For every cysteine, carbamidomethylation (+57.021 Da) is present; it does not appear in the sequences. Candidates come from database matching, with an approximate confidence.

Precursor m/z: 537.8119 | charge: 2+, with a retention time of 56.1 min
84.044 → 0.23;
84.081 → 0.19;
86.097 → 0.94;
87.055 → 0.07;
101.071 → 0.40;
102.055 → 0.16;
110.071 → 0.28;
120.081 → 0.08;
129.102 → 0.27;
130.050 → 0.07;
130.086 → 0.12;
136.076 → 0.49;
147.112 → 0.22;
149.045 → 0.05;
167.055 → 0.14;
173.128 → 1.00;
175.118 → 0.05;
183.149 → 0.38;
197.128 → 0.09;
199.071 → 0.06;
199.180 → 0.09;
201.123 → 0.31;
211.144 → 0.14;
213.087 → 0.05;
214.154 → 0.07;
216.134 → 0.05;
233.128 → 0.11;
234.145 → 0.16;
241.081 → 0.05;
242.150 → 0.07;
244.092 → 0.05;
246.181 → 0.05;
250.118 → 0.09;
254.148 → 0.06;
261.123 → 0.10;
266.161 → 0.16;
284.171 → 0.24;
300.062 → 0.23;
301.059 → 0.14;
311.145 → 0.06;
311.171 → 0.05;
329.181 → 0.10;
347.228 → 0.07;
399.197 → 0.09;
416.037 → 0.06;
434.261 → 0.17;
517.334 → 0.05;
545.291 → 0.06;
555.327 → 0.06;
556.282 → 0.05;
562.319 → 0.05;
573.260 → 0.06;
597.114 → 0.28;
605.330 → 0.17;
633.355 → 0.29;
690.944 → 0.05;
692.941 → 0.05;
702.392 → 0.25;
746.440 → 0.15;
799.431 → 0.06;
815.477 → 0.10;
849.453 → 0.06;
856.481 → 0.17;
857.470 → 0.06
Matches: {"SLQIAQSLSK": "99%"}
Chemical formula: C46H83N13O16
Theoretical neutral mass: 1073.6081 Da
Backbone bonds with an ion: 8 of 9
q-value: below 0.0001
Protein: Transforming growth factor-beta-induced protein ig-h3 (A0A3Q0KT37)
Protein positions: 101-110
Neutral mass: 1073.609 Da
Identified fragments:
147.112,y1
234.145,y2
347.228,y3
434.261,y4
562.319,y5
633.355,y6
746.440,y7
201.123,b2
329.181,b3
129.102,y1-H2O
130.086,y1-NH3
216.134,y2-H2O
545.291,y5-NH3
856.481,y8-H2O
857.470,y8-NH3
311.171,b3-H2O
173.128,a2
84.044,imm Q-NH3
84.081,imm K-NH3
86.097,imm L/I
101.071,imm Q

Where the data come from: Organism of origin: Schistosoma mansoni. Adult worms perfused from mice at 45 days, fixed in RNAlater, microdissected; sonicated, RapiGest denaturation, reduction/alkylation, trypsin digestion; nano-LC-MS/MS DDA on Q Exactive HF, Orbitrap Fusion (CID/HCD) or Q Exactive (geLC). The sample: material: male head; time: adult, 45 days after mouse infection; sex: male. Digestion: trypsin.